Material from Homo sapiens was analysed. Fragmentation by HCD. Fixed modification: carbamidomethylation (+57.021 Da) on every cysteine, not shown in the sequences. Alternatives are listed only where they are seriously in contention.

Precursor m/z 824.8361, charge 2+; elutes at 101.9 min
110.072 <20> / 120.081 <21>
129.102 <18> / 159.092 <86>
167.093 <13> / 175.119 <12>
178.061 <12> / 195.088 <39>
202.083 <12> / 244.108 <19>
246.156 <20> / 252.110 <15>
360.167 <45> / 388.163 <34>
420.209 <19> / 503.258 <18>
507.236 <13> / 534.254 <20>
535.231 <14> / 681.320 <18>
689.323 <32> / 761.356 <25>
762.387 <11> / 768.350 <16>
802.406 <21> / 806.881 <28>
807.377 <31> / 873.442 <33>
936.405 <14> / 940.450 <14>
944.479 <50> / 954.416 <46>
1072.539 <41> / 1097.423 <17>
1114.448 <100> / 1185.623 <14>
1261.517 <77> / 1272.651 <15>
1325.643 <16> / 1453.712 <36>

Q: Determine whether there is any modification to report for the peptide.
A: Modifications to report: none.

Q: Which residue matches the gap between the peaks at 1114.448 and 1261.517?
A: The gap is 147.069, which matches phenylalanine (F), residue mass 147.068.

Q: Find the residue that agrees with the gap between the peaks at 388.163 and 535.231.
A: Subtraction gives 147.068, which matches the residue mass of phenylalanine (F) (147.068).

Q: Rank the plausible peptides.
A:
  SGGWFCEGSFNGSEK: 0.90

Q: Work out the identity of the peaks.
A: 420.209 -> y(4); 534.254 -> y(5); 681.320 -> y(6); 768.350 -> y(7); 954.416 -> y(9); 1114.448 -> y(10); 1261.517 -> y(11); 202.083 -> b(3); 388.163 -> b(4); 535.231 -> b(5); 129.102 -> y(1)-18; 936.405 -> y(9)-18; 1097.423 -> b(10)-18; 360.167 -> a(4); 507.236 -> a(5); 244.108 -> GW internal; 120.081 -> immonium F; 159.092 -> immonium W

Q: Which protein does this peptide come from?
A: Keratin, type I cuticular Ha6 (KRT36, O76013), residues 80 to 94.

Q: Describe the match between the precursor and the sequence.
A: The calculated m/z comes out at 824.8385, for an error of -2.9 ppm.

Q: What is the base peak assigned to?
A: m/z 1114.448 is identified as y(10), representing the last 10 residues (CEGSFNGSEK), charge 1+.